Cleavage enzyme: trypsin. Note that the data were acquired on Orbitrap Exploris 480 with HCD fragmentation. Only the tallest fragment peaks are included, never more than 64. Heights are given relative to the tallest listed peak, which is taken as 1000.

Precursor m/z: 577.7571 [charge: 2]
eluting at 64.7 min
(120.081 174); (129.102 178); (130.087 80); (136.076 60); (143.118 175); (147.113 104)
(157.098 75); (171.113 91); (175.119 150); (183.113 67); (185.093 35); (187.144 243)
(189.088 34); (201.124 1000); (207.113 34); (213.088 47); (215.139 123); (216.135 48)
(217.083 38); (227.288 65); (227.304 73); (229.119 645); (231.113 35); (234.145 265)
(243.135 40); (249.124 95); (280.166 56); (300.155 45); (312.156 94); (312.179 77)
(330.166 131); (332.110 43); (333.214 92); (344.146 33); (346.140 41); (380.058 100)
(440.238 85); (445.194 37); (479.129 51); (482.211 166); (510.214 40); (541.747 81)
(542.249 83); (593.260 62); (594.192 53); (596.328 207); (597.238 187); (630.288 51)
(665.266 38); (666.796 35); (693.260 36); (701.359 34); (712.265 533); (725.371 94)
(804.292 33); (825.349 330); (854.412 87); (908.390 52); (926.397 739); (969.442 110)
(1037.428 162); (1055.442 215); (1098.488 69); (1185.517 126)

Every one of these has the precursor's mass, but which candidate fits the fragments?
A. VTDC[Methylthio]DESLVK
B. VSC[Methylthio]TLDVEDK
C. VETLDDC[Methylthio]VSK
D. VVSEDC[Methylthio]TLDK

VETLDDC[Methylthio]VSK, labeled C.

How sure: confident
Assignments: 129.10 = y1-H2O; 130.09 = y1-NH3; 147.11 = y1; 187.14 = internal-TL-CO; 201.12 = a2; 215.14 = internal-TL; 216.14 = y2-H2O; 229.12 = b2; 234.15 = y2; 312.16 = b3-H2O; 330.17 = b3; 333.21 = y3; 344.15 = internal-LDD; 380.06 = internal-DDC[Methylthio]; 445.19 = internal-TLDD; 479.13 = internal-DDC[Methylthio]V; 482.21 = y4; 597.24 = y5; 712.27 = y6; 804.29 = b7-H2O; 825.35 = y7; 908.39 = y8-H2O; 926.40 = y8; 1037.43 = y9-H2O; 1055.44 = y9